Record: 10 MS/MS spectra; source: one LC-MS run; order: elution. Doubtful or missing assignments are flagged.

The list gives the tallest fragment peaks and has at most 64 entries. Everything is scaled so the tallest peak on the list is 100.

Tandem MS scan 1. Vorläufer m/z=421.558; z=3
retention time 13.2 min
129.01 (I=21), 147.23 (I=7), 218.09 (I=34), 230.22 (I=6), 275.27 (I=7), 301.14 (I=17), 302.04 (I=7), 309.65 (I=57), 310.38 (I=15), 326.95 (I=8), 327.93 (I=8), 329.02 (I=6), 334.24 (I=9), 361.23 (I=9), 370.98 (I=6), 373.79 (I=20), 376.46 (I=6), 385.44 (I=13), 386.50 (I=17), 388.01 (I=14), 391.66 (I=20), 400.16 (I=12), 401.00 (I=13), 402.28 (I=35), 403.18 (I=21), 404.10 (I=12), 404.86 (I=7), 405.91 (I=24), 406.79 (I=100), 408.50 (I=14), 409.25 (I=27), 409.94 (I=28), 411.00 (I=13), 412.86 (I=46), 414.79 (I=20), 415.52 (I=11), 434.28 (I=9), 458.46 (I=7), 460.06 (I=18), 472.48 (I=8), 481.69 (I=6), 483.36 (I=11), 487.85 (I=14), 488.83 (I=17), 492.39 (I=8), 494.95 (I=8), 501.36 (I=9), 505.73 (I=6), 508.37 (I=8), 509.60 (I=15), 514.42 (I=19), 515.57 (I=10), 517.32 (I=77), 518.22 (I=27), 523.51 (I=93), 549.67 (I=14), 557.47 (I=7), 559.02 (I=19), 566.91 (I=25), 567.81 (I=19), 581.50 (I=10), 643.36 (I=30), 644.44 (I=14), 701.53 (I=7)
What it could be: {"TKDDLAK(+57.02)SEAK": "60%"}
Neutral mass: 1261.652 Da
Ion assignments: {"y1": 147.23, "y2": 218.09, "y4": 434.28, "y5²⁺": 310.38, "y7²⁺": 402.28, "y9²⁺": 517.32, "y10²⁺": 581.50, "b2": 230.22, "b9²⁺": 523.51, "b10²⁺": 559.02, "b4 or y8²⁺": 460.06}

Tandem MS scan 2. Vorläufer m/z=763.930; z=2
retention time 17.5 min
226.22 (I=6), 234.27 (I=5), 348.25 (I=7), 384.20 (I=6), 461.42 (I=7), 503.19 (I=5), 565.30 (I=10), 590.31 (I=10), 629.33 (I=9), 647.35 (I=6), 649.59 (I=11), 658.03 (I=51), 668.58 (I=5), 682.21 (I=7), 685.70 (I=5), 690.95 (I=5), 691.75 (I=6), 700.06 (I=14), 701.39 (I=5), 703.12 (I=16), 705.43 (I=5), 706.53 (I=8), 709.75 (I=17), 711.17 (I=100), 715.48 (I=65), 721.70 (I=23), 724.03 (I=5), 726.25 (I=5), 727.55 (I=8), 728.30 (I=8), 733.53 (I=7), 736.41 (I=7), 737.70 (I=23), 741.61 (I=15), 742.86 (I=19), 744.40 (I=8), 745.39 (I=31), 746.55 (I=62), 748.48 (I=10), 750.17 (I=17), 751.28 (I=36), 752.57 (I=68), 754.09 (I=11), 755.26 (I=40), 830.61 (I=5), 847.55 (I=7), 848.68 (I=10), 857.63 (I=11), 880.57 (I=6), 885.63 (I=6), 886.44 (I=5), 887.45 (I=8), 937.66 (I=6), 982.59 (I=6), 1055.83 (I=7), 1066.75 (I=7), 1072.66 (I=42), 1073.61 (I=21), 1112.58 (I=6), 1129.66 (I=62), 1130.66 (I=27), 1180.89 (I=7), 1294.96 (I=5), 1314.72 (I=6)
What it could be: {"VLGKPKQE(+57.02)ELNSK": "25%", "VLGKPK(+57.02)QEELNSK": "20%", "VLGKPKQEE(+57.02)LNSK": "20%"}
Positional isomers that this scan does not fully resolve.
Neutral mass: 1525.845 Da
Ion assignments, taking the likeliest candidate: {"y2": 234.27, "y3": 348.25, "y4": 461.42, "y5": 590.31, "y9": 1129.66, "y9²⁺": 565.30, "y10²⁺": 629.33, "y11": 1314.72, "y11²⁺": 658.03, "b7": 751.28, "b8": 937.66, "b9": 1066.75, "y7-NH3": 887.45, "y9-NH3": 1112.58, "b7-H2O": 733.53, "parent-H2O²⁺": 755.26, "y9 13C": 1130.66}

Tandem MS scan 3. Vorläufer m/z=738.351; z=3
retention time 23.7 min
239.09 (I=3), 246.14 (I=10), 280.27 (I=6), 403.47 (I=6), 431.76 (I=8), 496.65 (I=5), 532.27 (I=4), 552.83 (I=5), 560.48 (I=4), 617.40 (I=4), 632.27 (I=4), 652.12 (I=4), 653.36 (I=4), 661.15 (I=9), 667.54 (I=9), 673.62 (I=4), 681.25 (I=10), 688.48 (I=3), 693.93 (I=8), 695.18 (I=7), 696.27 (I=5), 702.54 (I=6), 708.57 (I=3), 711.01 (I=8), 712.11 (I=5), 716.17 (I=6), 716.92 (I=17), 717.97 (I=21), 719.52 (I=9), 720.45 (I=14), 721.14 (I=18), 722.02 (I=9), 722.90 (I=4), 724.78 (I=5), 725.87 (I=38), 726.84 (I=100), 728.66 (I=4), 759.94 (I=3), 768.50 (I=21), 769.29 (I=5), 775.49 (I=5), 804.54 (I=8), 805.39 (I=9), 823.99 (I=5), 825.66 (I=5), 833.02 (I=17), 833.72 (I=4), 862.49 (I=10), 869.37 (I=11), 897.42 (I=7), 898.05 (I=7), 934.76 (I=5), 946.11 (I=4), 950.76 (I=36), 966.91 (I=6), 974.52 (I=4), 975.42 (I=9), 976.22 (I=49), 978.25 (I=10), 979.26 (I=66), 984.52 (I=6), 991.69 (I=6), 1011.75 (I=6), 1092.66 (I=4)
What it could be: unknown
Neutral mass: 2212.031 Da

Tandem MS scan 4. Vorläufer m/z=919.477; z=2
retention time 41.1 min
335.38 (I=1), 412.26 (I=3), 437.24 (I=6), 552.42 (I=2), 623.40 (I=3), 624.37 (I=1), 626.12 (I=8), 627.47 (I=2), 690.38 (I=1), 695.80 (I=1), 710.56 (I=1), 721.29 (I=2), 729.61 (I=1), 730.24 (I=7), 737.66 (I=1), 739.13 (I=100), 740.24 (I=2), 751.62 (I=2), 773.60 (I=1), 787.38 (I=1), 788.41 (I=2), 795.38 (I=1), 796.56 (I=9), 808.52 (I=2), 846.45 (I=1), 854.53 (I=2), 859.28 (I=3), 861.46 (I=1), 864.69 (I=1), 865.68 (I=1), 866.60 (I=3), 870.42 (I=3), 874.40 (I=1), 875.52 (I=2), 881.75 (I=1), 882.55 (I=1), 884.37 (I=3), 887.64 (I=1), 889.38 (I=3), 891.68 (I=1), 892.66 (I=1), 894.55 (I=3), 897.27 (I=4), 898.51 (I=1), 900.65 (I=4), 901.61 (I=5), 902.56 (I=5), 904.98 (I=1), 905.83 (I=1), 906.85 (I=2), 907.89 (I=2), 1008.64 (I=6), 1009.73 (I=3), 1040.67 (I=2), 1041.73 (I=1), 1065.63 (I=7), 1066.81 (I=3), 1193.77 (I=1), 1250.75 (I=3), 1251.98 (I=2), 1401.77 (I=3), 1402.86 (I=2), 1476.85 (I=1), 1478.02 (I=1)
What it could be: {"VFDPEGKGSLK(+57.02)ADYVR": "55%", "VFDPEGK(+57.02)GSLKADYVR": "15%"}
Positional isomers that this scan does not fully resolve.
Neutral mass: 1836.939 Da
Ion assignments, taking the likeliest candidate: {"y3": 437.24, "y5": 623.40, "y6": 808.52, "y8": 1008.64, "y9": 1065.63, "y11": 1250.75, "y11²⁺": 626.12, "y13²⁺": 739.13, "y14²⁺": 796.56, "b13": 1401.77, "y5 13C": 624.37, "y8 13C": 1009.73, "y9 13C": 1066.81, "b13 13C": 1402.86}

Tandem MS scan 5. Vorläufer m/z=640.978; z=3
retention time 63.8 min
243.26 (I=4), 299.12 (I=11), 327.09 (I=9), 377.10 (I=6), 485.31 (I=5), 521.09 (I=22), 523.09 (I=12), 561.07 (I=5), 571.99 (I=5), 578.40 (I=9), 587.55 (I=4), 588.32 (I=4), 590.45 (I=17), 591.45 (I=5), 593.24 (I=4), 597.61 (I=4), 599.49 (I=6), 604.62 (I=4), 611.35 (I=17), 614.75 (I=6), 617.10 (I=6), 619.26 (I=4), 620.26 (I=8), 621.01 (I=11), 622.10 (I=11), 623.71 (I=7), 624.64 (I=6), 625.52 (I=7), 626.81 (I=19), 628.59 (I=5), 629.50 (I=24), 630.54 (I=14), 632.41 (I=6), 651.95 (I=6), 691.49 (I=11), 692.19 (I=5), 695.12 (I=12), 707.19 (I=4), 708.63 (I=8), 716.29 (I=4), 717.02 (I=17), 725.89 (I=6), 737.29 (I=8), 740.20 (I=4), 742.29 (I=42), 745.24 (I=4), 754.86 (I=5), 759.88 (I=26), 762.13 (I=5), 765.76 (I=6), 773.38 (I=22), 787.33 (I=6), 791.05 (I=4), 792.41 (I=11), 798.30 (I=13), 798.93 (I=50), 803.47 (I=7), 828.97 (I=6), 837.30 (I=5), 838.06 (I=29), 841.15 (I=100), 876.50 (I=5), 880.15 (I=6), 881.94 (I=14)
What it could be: {"C(+57.02)SELEEELKNVTN(+0.98)NLK": "55%", "C(+57.02)SELEEELKNVTNN(+0.98)LK": "40%"}
Positional isomers that this scan does not fully resolve.
Protein: Tropomyosin alpha-3 chain (Tpm3, P21107); Position in protein: 191-206; Neutral mass: 1919.912 Da
Ion assignments, taking the likeliest candidate: {"y5": 590.45, "y7": 803.47, "y9²⁺": 523.09, "y11²⁺": 651.95, "y13²⁺": 773.38, "b3": 377.10, "b5": 619.26, "b12²⁺": 717.02, "y10-H2O²⁺": 578.40, "y5 13C": 591.45}

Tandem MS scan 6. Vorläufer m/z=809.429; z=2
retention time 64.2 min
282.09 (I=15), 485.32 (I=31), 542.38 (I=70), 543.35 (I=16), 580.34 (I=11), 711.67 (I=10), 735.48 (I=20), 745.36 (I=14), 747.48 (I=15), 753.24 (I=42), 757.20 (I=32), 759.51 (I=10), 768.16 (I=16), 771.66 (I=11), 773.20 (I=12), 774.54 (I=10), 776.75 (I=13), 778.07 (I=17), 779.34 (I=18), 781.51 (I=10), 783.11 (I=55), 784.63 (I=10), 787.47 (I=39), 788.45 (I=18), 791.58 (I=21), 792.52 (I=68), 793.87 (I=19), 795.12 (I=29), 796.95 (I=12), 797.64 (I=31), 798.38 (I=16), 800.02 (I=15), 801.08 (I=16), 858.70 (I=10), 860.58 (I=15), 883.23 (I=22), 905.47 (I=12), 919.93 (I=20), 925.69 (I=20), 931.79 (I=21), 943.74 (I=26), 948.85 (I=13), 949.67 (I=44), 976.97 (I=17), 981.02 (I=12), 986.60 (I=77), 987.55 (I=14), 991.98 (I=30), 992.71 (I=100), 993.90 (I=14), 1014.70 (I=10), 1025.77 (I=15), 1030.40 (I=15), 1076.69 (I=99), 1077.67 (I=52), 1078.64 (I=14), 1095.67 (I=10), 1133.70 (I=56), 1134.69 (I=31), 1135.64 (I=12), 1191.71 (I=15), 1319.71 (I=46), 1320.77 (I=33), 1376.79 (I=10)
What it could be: {"LK(+57.02)GADPEDVITGAFK": "65%", "(+57.02)-LKGADPEDVITGAFK": "5%"}
Positional isomers that this scan does not fully resolve.
Neutral mass: 1616.843 Da
Ion assignments, taking the likeliest candidate: {"y7": 735.48, "y10": 1076.69, "y11": 1191.71, "y13": 1319.71, "y14²⁺": 753.24, "b5": 542.38, "b10": 1095.67, "b2-NH3": 282.09, "b5 13C": 543.35, "y10 13C": 1077.67, "y13 13C": 1320.77}

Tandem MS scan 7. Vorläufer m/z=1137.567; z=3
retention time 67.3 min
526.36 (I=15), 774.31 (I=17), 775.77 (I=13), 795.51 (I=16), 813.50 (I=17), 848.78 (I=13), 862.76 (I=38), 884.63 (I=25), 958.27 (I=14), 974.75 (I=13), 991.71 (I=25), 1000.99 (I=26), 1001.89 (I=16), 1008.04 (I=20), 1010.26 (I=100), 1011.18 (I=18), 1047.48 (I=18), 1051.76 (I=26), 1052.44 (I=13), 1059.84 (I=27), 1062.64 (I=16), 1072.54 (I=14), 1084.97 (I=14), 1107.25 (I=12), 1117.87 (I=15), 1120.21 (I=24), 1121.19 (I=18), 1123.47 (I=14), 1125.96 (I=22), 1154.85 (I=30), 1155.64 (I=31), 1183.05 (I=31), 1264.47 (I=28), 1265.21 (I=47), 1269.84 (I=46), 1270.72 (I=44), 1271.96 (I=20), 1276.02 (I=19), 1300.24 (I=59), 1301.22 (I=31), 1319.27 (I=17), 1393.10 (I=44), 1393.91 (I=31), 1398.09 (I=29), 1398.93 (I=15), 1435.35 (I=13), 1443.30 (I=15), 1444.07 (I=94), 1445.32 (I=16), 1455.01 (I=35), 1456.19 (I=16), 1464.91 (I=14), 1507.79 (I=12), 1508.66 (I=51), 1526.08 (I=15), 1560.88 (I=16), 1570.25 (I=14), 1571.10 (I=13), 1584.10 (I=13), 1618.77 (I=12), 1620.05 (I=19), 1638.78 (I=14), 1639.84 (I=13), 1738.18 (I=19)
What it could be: {"ASTHETWAYGK(+57.02)EQILLQKDYESASLTEVR": "40%", "ASTHETWAYGKE(+57.02)QILLQKDYESASLTEVR": "15%", "ASTHETWAYGKEQILLQK(+57.02)DYESASLTEVR": "15%"}
Positional isomers that this scan does not fully resolve.
Neutral mass: 3409.679 Da
Ion assignments, taking the likeliest candidate: {"y7": 775.77, "y8": 862.76, "y9": 991.71, "y10": 1154.85, "y11": 1269.84, "y13": 1526.08, "y20²⁺": 1183.05, "y21²⁺": 1264.47, "y23²⁺": 1393.10, "b5": 526.36, "b7": 813.50, "b8": 884.63, "b13²⁺": 774.31, "b24²⁺": 1398.09, "y9-NH3": 974.75, "b7-H2O": 795.51, "y11 13C": 1270.72}

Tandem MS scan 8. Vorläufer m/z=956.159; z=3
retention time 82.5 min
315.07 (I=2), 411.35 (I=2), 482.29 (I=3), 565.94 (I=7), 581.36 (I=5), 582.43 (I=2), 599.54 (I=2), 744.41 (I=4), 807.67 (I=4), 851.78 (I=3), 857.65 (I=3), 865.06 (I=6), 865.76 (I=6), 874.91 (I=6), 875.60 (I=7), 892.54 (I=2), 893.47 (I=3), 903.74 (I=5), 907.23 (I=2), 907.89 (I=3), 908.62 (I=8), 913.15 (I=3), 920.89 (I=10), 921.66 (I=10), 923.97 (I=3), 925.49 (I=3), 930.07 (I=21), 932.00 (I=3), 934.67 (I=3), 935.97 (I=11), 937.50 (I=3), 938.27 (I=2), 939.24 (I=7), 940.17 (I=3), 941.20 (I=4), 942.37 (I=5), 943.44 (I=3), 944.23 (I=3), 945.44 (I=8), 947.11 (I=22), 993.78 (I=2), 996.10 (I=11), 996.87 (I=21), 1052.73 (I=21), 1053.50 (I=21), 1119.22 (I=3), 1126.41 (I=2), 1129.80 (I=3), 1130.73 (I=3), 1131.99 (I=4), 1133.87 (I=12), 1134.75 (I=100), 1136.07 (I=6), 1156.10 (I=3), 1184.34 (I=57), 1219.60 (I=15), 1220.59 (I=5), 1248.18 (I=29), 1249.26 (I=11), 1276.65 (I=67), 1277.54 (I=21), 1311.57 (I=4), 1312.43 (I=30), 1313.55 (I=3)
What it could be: {"GSVAGGAVYLVYDQ(+0.98)ELLGPSDKSEAALR": "40%"}
Neutral mass: 2865.455 Da
Ion assignments: {"y17²⁺": 947.11, "y18²⁺": 996.87, "y20²⁺": 1134.75, "y21²⁺": 1184.34, "y23²⁺": 1248.18, "y24²⁺": 1276.65, "y25²⁺": 1312.43, "y26³⁺": 908.62, "b4": 315.07, "b10": 875.60, "b7-H2O": 482.29, "b8-H2O": 581.36, "b9-H2O": 744.41}

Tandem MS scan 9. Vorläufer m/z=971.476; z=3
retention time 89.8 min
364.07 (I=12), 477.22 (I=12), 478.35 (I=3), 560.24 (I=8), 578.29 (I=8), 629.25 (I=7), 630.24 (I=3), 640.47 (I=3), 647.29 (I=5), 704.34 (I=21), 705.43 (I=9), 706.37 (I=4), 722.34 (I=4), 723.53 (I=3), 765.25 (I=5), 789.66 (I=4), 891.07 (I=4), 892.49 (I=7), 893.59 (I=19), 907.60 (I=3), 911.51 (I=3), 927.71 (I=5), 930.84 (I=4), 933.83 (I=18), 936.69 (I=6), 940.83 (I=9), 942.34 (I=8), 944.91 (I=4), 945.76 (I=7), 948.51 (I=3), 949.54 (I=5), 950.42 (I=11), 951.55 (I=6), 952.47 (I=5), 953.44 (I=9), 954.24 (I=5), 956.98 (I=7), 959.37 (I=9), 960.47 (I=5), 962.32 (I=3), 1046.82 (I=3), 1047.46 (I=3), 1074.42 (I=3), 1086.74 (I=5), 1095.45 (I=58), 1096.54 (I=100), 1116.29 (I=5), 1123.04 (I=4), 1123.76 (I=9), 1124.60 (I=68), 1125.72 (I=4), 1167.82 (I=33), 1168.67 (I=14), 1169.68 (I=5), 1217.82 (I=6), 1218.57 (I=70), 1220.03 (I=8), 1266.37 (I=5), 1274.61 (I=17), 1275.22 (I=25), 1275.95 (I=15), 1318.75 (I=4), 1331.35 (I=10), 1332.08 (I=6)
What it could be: {"(+43.01)-AHLLTSGPPPDEQDFIQAYEEVREK": "75%"}
Neutral mass: 2911.406 Da
Ion assignments: {"y7²⁺": 477.22, "y14²⁺": 892.49, "y15²⁺": 950.42, "y18²⁺": 1095.45, "y20²⁺": 1167.82, "y22²⁺": 1274.61, "y23²⁺": 1331.35, "y24³⁺": 933.83}

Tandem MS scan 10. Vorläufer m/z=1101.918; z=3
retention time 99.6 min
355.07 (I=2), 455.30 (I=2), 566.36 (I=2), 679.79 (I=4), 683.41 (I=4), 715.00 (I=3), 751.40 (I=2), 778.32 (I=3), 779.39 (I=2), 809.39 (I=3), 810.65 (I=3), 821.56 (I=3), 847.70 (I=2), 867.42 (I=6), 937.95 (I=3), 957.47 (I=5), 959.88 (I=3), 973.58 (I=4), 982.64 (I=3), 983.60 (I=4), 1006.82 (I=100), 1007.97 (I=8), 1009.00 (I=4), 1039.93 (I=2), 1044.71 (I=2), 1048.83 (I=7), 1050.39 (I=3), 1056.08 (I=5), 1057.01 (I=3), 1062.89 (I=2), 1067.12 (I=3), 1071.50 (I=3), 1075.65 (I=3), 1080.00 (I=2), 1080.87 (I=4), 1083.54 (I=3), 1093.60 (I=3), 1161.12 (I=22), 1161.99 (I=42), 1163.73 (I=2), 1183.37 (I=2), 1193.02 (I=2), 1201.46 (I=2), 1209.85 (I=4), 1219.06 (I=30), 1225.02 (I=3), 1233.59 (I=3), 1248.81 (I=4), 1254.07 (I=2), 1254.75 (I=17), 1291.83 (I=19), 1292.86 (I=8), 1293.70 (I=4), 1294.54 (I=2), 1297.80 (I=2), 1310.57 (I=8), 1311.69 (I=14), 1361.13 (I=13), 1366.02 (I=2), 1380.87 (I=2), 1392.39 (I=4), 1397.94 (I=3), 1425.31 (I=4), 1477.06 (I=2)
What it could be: {"LVNQEVLADPLVPPQLTIKDFYMTDSISR at M+1": "35%"}
Neutral mass: 3302.732 Da (M+1 peak)
Ion assignments: {"y7": 809.39, "y17²⁺": 1006.82, "y18²⁺": 1056.08, "y20²⁺": 1161.12, "y21²⁺": 1219.06, "b4": 455.30, "b6": 683.41, "b8": 867.42, "b9": 982.64, "b12": 1291.83, "b5-H2O": 566.36, "b12 13C": 1292.86}

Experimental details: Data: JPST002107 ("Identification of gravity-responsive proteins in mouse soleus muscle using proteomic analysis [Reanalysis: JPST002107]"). Species sampled: Mus musculus. Enzymatic digestion was performed using trypsin. The instrument was LTQ Orbitrap Elite, and the fragmentation method was CID. The fragment scans are low resolution (about ±0.5 m/z).